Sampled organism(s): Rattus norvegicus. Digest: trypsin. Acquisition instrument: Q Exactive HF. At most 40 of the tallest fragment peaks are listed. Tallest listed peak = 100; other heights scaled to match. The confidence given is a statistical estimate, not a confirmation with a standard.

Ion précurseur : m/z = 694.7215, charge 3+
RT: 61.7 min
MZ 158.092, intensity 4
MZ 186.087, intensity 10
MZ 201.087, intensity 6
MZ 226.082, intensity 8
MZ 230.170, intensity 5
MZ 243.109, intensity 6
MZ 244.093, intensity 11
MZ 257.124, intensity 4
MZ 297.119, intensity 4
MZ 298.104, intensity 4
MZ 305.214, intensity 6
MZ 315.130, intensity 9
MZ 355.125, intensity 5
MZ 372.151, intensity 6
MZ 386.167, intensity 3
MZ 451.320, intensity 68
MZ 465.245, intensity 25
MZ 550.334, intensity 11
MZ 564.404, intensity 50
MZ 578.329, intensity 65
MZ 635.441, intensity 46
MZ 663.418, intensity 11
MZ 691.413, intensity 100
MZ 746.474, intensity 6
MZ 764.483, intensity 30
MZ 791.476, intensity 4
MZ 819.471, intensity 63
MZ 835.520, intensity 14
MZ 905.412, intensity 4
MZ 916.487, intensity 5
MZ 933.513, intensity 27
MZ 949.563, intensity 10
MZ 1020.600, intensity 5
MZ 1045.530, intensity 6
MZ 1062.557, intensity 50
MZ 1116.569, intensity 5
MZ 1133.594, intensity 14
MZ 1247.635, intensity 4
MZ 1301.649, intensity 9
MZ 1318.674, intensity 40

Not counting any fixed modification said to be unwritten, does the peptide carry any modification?
Affirmative: a TMTpro tag on the N-terminus, carbamidomethylation on C1 and a TMTpro tag on K13.

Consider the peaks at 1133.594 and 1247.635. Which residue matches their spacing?
The two peaks differ by 114.041; this matches asparagine (N), residue mass 114.043.

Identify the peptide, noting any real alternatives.
[TMTpro]-C[Carbamidomethyl]IIQNEANAEALK[TMTpro]
Match probability: 0.99

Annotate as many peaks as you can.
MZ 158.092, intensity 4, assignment AN-CO internal
MZ 186.087, intensity 10, assignment AN internal
MZ 201.087, intensity 6, assignment EA internal
MZ 226.082, intensity 8, assignment NE-H2O internal
MZ 230.170, intensity 5, assignment ?
MZ 243.109, intensity 6, assignment QN internal
MZ 244.093, intensity 11, assignment NE internal
MZ 257.124, intensity 4, assignment ANA internal
MZ 297.119, intensity 4, assignment NEA-H2O internal
MZ 298.104, intensity 4, assignment ?
MZ 305.214, intensity 6, assignment tag ion
MZ 315.130, intensity 9, assignment NEA internal
MZ 355.125, intensity 5, assignment ?
MZ 372.151, intensity 6, assignment QNE internal
MZ 386.167, intensity 3, assignment EANA internal
MZ 451.320, intensity 68, assignment y1
MZ 465.245, intensity 25, assignment b1
MZ 550.334, intensity 11, assignment a2
MZ 564.404, intensity 50, assignment y2
MZ 578.329, intensity 65, assignment b2
MZ 635.441, intensity 46, assignment y3
MZ 663.418, intensity 11, assignment a3
MZ 691.413, intensity 100, assignment b3
MZ 746.474, intensity 6, assignment y4-H2O
MZ 764.483, intensity 30, assignment y4
MZ 791.476, intensity 4, assignment a4
MZ 819.471, intensity 63, assignment b4
MZ 835.520, intensity 14, assignment y5
MZ 905.412, intensity 4, assignment ?
MZ 916.487, intensity 5, assignment b5-NH3
MZ 933.513, intensity 27, assignment b5
MZ 949.563, intensity 10, assignment y6
MZ 1020.600, intensity 5, assignment y7
MZ 1045.530, intensity 6, assignment b6-NH3
MZ 1062.557, intensity 50, assignment b6
MZ 1116.569, intensity 5, assignment b7-NH3
MZ 1133.594, intensity 14, assignment b7
MZ 1247.635, intensity 4, assignment b8
MZ 1301.649, intensity 9, assignment b9-NH3
MZ 1318.674, intensity 40, assignment b9

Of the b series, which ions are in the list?
b1, b2, b3, b4, b5, b6, b7, b8 and b9.